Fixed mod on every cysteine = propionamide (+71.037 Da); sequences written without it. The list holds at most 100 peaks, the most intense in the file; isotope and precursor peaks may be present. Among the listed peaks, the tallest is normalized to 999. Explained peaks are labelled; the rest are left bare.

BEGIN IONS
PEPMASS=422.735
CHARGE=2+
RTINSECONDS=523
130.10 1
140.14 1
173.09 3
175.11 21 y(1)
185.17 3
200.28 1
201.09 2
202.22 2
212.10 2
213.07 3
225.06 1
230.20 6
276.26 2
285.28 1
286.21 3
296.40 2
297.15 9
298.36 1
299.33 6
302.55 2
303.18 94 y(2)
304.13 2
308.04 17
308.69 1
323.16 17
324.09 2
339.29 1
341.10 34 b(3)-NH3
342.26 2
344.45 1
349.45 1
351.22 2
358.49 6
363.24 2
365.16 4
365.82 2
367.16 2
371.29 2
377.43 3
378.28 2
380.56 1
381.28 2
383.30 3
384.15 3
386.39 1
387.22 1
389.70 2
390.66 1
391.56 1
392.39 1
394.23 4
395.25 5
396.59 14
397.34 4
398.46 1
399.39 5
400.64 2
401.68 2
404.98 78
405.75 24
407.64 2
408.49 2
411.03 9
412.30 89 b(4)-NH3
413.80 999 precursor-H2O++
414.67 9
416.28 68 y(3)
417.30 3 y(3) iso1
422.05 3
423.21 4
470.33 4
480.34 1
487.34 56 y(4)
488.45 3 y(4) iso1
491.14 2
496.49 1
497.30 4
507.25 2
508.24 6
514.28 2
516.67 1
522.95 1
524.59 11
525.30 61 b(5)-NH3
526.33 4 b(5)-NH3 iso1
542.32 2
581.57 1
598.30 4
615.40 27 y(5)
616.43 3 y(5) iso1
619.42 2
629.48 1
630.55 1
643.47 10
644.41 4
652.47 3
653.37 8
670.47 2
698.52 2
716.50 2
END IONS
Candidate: QTQALQR (confident, 99%)
Mods: none
Monoisotopic mass: 843.4563 Da
Share of listed intensity explained: 79%
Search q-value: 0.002
Order not fixed by the main ion series: Q1-T2

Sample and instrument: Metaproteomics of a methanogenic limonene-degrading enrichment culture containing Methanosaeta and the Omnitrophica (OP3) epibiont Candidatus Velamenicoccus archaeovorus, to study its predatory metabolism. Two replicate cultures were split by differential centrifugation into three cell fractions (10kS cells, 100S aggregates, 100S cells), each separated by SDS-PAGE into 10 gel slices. Conditions of this sample: run type: fraction series; organism: Methanosaeta and Candidatus Velamenicoccus archaeovorus (enrichment culture); material: cells; medium: methanogenic medium with limonene as carbon source; extract: 10 000 S pellet (10kS cells); fraction: gel slice 10. Enzyme used for proteolysis: trypsin. Peptides were fragmented with CID and the spectra were recorded on LTQ Orbitrap Velos. Low-resolution MS/MS; allow 0.5 m/z on fragment masses.